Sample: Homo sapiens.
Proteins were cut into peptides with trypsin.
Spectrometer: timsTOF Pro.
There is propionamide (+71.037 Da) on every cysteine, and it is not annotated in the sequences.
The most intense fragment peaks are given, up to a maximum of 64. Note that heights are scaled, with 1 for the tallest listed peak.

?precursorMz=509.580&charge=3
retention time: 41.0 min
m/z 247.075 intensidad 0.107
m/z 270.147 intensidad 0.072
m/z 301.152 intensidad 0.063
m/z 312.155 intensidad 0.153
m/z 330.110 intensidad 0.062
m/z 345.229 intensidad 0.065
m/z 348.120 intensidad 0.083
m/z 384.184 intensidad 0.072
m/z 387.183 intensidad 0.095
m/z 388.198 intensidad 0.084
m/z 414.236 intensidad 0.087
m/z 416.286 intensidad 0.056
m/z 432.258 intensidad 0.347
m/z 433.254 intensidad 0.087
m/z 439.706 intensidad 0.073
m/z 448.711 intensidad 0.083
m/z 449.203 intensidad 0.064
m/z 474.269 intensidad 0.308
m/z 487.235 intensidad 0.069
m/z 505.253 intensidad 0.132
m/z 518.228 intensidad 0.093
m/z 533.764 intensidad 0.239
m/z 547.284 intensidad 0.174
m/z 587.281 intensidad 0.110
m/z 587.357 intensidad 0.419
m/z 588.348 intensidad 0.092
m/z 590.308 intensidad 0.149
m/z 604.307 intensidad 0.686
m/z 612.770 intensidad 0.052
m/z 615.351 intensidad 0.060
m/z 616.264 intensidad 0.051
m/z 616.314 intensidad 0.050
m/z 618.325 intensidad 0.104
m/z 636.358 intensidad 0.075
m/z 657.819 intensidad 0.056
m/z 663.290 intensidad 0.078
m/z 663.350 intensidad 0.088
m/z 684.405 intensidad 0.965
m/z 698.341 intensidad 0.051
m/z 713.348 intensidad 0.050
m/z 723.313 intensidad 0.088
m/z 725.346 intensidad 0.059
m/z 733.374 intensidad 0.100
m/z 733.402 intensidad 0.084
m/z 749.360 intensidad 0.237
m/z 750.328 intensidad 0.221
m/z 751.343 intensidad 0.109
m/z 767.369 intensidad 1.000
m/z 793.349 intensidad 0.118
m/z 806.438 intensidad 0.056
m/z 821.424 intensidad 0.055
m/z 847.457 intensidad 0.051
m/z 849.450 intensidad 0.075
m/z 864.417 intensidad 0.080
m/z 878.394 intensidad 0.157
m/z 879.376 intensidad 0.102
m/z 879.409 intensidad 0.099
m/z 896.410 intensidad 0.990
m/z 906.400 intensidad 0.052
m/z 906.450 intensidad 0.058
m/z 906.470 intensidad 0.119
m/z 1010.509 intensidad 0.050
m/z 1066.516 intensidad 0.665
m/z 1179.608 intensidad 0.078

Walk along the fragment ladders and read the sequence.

Neutral precursor mass: 1525.718 Da, from m/z 509.580 at charge 3+.

y ions in order from the C-terminus, measured from water plus a proton (19.018):
y 432.258: +413.240 = unidentified residues
y 547.284: +115.026 = D
y 604.307: +57.023 = G
y 767.369: +163.062 = Y
y 896.410: +129.041 = E
y 1066.516: +170.106 = tentatively A + V, or G + L/I, order unknown
y 1179.608: +113.092 = L/I
Remainder from the last y ion to MH+: 347.12 = unidentified residues

In the b series, reading runs from the N-terminus and begins at a proton (1.007):
b2 247.075: +246.068 = tentatively D + M, order unknown
b3 348.120: +101.045 = T
b5 518.228: +170.108 = tentatively A + V, or G + L/I, order unknown

From b 518.228, y 1066.516 and the neutral mass: 57.01 = G
From b 518.228, y 896.410 and the neutral mass: 113.09 = L/I

Together the steps give [gap 246.068]TLGLEYGD[gap 413.240], with each open stretch written as its mass. L stands for leucine or isoleucine, which have the same mass.

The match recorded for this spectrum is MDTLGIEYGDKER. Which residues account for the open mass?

Gap 246.068 -> MD (246.067)
Gap 413.240 -> KER (413.239)
Total: 1525.708 Da calculated, 1525.718 Da from the precursor.

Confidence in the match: 99%
Annotated peaks:
b2	247.075
int. GDK	301.152
b3-H2O	330.110
b3	348.120
y6++	384.184
y3	432.258
y7-H2O++	439.706
y7++	448.711
y8++	505.253
b5	518.228
y9++	533.764
y4	547.284
y5-NH3	587.281
y10++	590.308
y5	604.307
y12++	698.341
y6-H2O	749.360
y6	767.369
y7-H2O	878.394
y7-NH3	879.376
y7	896.410
y9	1066.516
y10	1179.608